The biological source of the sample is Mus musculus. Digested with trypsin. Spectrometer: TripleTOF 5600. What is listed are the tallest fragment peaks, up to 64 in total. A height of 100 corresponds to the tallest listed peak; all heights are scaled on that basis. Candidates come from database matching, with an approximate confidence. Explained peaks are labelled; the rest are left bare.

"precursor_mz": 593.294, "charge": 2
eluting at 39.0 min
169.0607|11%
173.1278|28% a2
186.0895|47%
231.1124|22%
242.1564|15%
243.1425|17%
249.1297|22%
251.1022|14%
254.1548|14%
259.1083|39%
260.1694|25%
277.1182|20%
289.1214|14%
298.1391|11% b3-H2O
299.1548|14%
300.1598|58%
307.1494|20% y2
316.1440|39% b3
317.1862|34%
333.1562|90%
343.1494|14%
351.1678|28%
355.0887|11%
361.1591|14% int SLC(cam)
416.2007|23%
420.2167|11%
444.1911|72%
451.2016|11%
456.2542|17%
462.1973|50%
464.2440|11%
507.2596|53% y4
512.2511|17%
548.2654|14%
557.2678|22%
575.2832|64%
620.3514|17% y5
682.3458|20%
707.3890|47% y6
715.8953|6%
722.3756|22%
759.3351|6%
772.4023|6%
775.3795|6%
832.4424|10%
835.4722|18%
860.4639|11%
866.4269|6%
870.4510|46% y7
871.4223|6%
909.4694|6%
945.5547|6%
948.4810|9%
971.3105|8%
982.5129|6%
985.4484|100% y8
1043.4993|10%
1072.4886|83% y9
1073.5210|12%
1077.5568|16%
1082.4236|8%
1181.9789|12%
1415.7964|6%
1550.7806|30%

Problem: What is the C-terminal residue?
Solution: K, lysine.

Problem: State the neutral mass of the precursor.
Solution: Evaluating 2 × (m/z − 1.00728) gives 1184.573 Da.

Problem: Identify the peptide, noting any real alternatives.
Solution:
- LSDYSLSLC(cam)K (0.99)

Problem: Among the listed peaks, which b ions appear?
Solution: b3.